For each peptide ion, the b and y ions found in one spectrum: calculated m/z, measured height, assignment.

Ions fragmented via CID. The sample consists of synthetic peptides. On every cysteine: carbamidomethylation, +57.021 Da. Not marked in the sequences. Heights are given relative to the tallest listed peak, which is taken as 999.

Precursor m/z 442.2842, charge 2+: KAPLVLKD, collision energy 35
134.045 20 y1
200.139 190 b2
262.140 150 y2
342.718 390 y6(2+)
375.224 190 y3
378.237 30 y7(2+)
410.276 30 b4
474.292 70 y4
509.345 140 b5
587.376 70 y5
622.429 480 b6
684.429 999 y6
750.524 50 b7
755.466 420 y7

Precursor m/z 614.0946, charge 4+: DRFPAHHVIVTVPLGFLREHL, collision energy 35
185.440 10 y4(3+)
269.161 30 y2
272.135 10 b2
334.198 10 y5(2+)
361.210 10 y9(3+)
362.680 30 b6(2+)
398.203 10 y3
407.732 50 y6(2+)
419.204 60 b3
425.232 20 b11(3+)
431.209 480 b7(2+)
436.243 110 y7(2+)
458.254 30 b12(3+)
480.744 549 b8(2+)
490.605 20 b13(3+)
492.785 20 y8(2+)
498.633 20 y13(3+)
528.300 30 b14(3+)
537.286 220 b9(2+)
541.311 689 y9(2+)
547.307 40 b15(3+)
554.305 80 y4
577.342 519 y15(3+)
586.820 190 b10(2+)
587.294 200 b5
590.846 80 y10(2+)
596.330 70 b16(3+)
623.028 30 y16(3+)
637.344 150 b11(2+)
641.369 140 y11(2+)
667.389 130 y5
679.058 190 y18(3+)
686.058 40 b18(3+)
686.878 330 b12(2+)
690.904 200 y12(2+)
724.353 589 b6
728.081 40 y19(3+)
729.073 200 b19(3+)
735.404 30 b13(2+)
747.446 999 y13(2+)
774.759 160 b20(3+)
791.946 80 b14(2+)
796.980 430 y14(2+)
814.457 130 y6
820.457 110 b15(2+)
861.411 30 b7
865.509 50 y15(2+)
871.478 350 y7
893.991 20 b16(2+)
950.533 60 b17(2+)
960.480 10 b8
969.557 20 y17(2+)
984.562 70 y8
1081.615 340 y9
1093.105 20 b19(2+)
1180.684 10 y10
1281.731 20 y11

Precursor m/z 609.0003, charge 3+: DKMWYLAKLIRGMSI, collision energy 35
219.134 20 y2
244.129 50 b2
338.694 20 y6(2+)
350.174 20 y3
362.660 10 b5(2+)
375.170 70 b3
395.236 30 y7(2+)
407.196 20 y4
459.284 70 y8(2+)
494.802 80 y9(2+)
518.768 20 b8(2+)
551.344 40 y10(2+)
561.249 70 b4
563.297 120 y5
575.310 100 b9(2+)
631.852 10 b10(2+)
632.876 100 y11(2+)
676.381 120 y6
709.902 50 b11(2+)
724.312 70 b5
725.916 589 y12(2+)
738.413 10 b12(2+)
789.465 210 y7
791.436 999 y13(2+)
803.933 70 b13(2+)
837.396 20 b6
847.449 130 b14(2+)
855.483 30 y14(2+)
908.433 60 b7
917.560 50 y8
988.597 40 y9
1036.528 20 b8

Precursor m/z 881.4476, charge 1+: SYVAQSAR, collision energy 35
251.103 130 b2
333.188 160 y3
350.171 999 b3
421.208 809 b4
461.247 360 y4
532.284 290 y5
549.267 200 b5
631.352 470 y6
636.299 270 b6
707.336 340 b7
794.416 370 y7

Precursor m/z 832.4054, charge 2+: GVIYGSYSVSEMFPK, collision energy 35
244.166 111 y2
270.181 111 b3
391.234 611 y3
419.212 111 y7(2+)
433.245 222 b4
462.728 333 y8(2+)
490.266 111 b5
522.274 333 y4
544.260 166 y9(2+)
577.298 278 b6
587.776 278 y10(2+)
616.287 278 y11(2+)
651.317 999 y5
697.818 389 y12(2+)
738.349 888 y6
740.361 444 b7
754.361 611 y13(2+)
803.895 444 y14(2+)
837.417 111 y7
924.450 721 y8
926.462 500 b9
1013.494 278 b10
1087.513 333 y9
1142.536 111 b11
1174.545 389 y10
1231.566 555 y11
1273.577 389 b12
1394.630 278 y12
1420.645 444 b13
1507.714 111 y13
1517.698 278 b14

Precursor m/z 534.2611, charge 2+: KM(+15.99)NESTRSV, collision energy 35
432.206 363 b7(2+)
462.267 91 y4
470.214 272 y8(2+)
475.722 182 b8(2+)
519.223 272 b4
549.299 545 y5
678.342 272 y6
792.385 726 y7
939.420 999 y8

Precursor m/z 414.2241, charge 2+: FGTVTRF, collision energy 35
166.086 50 y1
205.097 20 b2
306.145 20 b3
312.179 10 y5(2+)
331.685 30 b6(2+)
405.213 999 b4
423.235 40 y3
522.303 30 y4
623.351 40 y5
662.362 50 b6
680.373 20 y6

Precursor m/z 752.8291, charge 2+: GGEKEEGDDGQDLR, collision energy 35
244.093 10 b3
288.203 420 y2
372.188 70 b4
403.230 90 y3
459.178 20 b9(2+)
501.230 270 b5
502.718 60 y9(2+)
531.289 40 y4
567.239 10 y10(2+)
588.310 999 y5
609.231 10 b12(2+)
630.273 350 b6
631.286 579 y11(2+)
665.773 20 b13(2+)
687.294 120 b7
695.808 90 y12(2+)
703.337 759 y6
724.318 60 y13(2+)
802.321 420 b8
818.364 150 y7
875.385 839 y8
917.348 609 b9
974.370 50 b10
1004.428 769 y9
1102.428 60 b11
1133.471 649 y10
1217.455 519 b12
1261.566 30 y11
1330.539 70 b13

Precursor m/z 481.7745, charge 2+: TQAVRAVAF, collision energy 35
166.086 340 y1
230.114 340 b2
237.123 430 y2
278.664 60 b5(2+)
301.151 90 b3
314.182 30 b6(2+)
336.192 30 y3
363.716 120 b7(2+)
367.221 20 y7(2+)
399.235 999 b8(2+)
400.219 300 b4
407.229 70 y4
431.251 40 y8(2+)
556.320 110 b5
563.330 130 y5
627.357 90 b6
662.398 150 y6
726.426 779 b7
733.436 759 y7
797.463 539 b8

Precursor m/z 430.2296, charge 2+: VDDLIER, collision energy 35
175.119 60 y1
215.103 330 b2
304.162 260 y2
330.130 230 b3
417.246 529 y3
443.214 120 b4
530.330 170 y4
556.298 110 b5
645.357 999 y5
685.340 40 b6
760.384 230 y6

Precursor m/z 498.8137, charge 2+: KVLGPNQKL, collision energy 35
228.171 149 b2
248.168 13 b5(2+)
260.197 95 y2
300.179 175 y5(2+)
341.255 540 b3
369.219 27 b7(2+)
385.232 40 y7(2+)
388.255 27 y3
398.276 175 b4
433.266 230 b8(2+)
434.766 81 y8(2+)
599.351 189 y5
609.372 108 b6
656.373 770 y6
737.430 391 b7
769.457 999 y7
865.525 95 b8
868.525 500 y8

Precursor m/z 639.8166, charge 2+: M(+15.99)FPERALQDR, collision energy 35
290.146 40 y2
295.111 70 b2
379.717 240 y6(2+)
392.164 20 b3
418.204 30 y3
431.218 10 b7(2+)
444.238 20 y7(2+)
492.765 120 y8(2+)
495.247 30 b8(2+)
521.206 50 b4
531.289 100 y4
552.761 30 b9(2+)
566.299 150 y9(2+)
602.326 190 y5
677.308 70 b5
748.345 40 b6
758.427 30 y6
861.429 90 b7
984.522 10 y8
989.487 70 b8
1104.514 999 b9
1131.591 30 y9